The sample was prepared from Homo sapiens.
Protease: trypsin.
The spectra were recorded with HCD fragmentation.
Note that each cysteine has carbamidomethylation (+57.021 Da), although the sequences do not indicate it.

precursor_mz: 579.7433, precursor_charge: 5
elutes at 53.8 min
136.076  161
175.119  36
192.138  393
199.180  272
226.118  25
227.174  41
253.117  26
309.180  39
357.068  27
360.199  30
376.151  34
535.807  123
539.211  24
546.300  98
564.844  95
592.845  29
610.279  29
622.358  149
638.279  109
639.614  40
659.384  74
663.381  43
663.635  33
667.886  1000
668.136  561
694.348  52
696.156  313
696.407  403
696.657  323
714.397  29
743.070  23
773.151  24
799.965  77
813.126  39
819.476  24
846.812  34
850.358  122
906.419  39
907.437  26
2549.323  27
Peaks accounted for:
175.119,y1
360.199,y3
546.300,y5
659.384,y6
564.844,y10++
622.358,y11++
799.965,y14++
227.174,b2
199.180,a2
Interpretation: IILTARPFRLDLLEDRSLLLSVNAR, probability 90%
Modifications: none | Theoretical neutral mass: 2893.6865 Da | Precursor error: -2.2 ppm | Bonds covered: 8 of 24 | Measured neutral mass: 2893.680 Da | Order not fixed by the main ion series: L3-D11, L12-E14, R16-L19, S21-V22, N23-A24